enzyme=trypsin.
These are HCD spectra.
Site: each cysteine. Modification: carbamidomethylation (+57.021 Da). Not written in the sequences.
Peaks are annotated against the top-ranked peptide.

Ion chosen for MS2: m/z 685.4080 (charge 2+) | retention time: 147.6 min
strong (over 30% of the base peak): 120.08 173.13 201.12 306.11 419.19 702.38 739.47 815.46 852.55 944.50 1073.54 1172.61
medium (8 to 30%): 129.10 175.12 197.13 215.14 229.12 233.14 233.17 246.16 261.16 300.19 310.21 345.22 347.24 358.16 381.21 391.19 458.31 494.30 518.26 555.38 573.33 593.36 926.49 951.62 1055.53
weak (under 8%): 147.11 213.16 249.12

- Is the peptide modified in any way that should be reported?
  Yes, it carries carbamylation on the N-terminus.

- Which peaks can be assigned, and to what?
  imm F = 120.08, y1-H2O = 129.10, y1 = 147.11, b2 = 306.11, internal VIP = 310.21, internal PSPV = 381.21, a3 = 391.19, b3 = 419.19, internal PSPVL = 494.30, b4 = 518.26, y5 = 555.38, internal PSPVLV = 593.36, y7 = 739.47, y8 = 852.55, y9 = 951.62

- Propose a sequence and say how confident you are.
  [Carbamyl]-DFLVIPSPVLVK
P(correct): 99%

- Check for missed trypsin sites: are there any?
  The peptide contains none.